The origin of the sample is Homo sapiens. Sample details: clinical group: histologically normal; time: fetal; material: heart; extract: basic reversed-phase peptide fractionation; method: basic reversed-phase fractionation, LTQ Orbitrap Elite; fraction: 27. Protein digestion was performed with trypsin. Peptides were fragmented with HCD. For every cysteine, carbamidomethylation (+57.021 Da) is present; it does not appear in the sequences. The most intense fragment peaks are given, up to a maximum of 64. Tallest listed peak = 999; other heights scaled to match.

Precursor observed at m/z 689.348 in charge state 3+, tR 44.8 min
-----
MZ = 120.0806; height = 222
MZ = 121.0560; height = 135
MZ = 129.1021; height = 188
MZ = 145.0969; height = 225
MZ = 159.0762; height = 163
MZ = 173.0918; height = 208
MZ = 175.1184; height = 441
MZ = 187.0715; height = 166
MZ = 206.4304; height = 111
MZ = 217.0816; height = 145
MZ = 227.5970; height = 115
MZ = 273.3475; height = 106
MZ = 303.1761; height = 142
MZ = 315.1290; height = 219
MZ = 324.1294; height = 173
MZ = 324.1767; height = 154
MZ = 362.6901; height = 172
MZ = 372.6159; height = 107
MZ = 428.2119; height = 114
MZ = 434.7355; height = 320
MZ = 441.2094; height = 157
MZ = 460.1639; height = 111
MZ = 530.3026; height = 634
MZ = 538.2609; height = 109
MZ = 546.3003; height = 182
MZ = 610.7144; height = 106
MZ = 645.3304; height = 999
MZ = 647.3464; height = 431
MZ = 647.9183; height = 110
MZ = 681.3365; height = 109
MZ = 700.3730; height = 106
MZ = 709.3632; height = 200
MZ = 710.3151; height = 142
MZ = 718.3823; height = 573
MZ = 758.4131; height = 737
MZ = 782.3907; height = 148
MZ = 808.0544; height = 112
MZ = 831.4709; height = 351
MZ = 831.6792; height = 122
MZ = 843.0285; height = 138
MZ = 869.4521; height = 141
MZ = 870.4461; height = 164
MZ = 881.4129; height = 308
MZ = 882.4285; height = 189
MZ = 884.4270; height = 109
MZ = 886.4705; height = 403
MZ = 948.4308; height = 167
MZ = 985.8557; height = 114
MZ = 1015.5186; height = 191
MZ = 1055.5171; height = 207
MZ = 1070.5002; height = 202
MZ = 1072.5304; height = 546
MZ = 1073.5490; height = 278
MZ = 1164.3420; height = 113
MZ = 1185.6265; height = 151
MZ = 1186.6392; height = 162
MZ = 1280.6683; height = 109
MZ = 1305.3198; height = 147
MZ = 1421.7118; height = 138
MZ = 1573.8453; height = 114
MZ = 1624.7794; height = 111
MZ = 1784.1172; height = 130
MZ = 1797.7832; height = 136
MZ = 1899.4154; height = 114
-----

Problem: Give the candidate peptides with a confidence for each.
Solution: (+43.01)-KHADSVAELGEQIDNLQR
Confidence in the match: confident

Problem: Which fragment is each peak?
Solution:
* 645.3304 = y5
* 758.4131 = y6
* 530.3026 = y4
* 1072.5304 = y9
* 175.1184 = y1
* 886.4705 = y7
* 434.7355 = y7-H2O^2
* 881.4129 = b8
* 315.1290 = internal-GEQ
* 1055.5171 = y9-NH3
* 1015.5186 = y8
* 882.4285 = b16^2
* 324.1294 = internal-HAD
* 187.0715 = internal-AD
* 159.0762 = internal-AD-CO
* 1186.6392 = y10 iso1
* 441.2094 = b8^2
* 1185.6265 = y10
* 303.1761 = y2
* 869.4521 = y7-NH3
* 1421.7118 = b13
* 428.2119 = internal-LGEQ
* 681.3365 = b6

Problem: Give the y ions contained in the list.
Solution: y1, y2, y4, y5, y6, y7, y8, y9 and y10.